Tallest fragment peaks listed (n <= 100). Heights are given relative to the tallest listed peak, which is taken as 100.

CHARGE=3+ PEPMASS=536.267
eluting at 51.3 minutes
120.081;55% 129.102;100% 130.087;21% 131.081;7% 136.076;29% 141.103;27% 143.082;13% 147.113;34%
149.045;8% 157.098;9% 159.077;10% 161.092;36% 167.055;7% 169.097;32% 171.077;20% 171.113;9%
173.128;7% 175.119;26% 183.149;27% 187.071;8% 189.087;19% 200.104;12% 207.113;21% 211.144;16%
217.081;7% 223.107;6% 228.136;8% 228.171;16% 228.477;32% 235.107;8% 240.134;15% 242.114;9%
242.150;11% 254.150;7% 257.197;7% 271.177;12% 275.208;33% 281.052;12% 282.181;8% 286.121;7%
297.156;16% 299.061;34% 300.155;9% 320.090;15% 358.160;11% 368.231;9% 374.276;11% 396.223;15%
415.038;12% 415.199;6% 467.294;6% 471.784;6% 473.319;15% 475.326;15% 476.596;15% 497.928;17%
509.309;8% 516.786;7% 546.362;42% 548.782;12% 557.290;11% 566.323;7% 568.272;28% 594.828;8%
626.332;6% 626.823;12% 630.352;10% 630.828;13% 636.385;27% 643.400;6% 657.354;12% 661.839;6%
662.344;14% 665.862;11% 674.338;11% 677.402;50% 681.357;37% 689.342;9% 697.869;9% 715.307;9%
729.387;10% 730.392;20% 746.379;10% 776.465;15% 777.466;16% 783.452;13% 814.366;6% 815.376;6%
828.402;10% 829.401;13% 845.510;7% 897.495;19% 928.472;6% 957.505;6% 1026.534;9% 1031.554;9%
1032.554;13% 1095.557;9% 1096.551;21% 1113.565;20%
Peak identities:
175.119: y(1) +R
473.319: y(4) +GLK
636.385: y(5) +Y
783.452: y(6) +F
897.495: y(7) +N
1026.534: y(8) +E
1113.565: y(9) +S
557.290: y(9)++
630.828: y(10)++ +F
674.338: y(11)++ +S
189.087: b(2) +TS
1095.557: y(9)-H2O
1096.551: y(9)-NH3
548.782: y(9)-NH3++
171.077: b(2)-H2O
242.114: b(3)-H2O
161.092: a(2)
120.081: immonium F
136.076: immonium Y
Suggested sequence: TSASFSENFYGLKR [very high, 99%]
Elemental formula: C72H107N19O23
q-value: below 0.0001
Taxon: Homo sapiens
Neutral mass: 1605.779 Da
Order not shown by the fragments: T1-S2, G11-K13
Probably co-isolated: LPAAGVGDM(ox)VMATVKK [z=3] - y(1) 147.113, b(2) 211.144, y(2) 275.208, b(3) 282.181, y(3) 374.276, y(4) 475.326, b(6) 509.309, y(5) 546.362, y(6) 677.402, b(8) 681.357

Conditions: The sample is from Homo sapiens. Recorded for this sample: strain: HEK-293T; material: nuclear extract; extract: mNeonGreen-Trap immunoprecipitation. Peptides were produced with trypsin as the protease. Data were collected with HCD fragmentation on Orbitrap Exploris 480.